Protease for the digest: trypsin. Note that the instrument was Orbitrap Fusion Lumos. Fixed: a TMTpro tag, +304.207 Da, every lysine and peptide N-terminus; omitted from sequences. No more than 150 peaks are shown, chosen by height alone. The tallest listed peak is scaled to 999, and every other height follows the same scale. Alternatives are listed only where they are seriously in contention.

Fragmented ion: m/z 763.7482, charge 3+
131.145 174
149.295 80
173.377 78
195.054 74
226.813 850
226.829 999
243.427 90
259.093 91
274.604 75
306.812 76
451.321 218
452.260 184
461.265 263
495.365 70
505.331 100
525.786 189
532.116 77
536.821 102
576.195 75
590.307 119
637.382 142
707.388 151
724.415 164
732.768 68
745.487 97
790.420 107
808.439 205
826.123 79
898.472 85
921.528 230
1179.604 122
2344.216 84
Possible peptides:
1) SLSDTLEEVLSSSGEK	very strong, 99%
Monoisotopic mass: 2288.2244 Da
Bonds covered: 9 of 15
Observed mass: 2288.223 Da
Order taken from the database: S1-L2, S3-D4, V9-L10, G14-E15
What each peak is: reporter = 131.15; y1 = 451.32; b2 = 505.33; y3 = 637.38; b4 = 707.39; y4 = 724.42; b5-H2O = 790.42; b5 = 808.44; y6 = 898.47; b6 = 921.53; b8 = 1179.60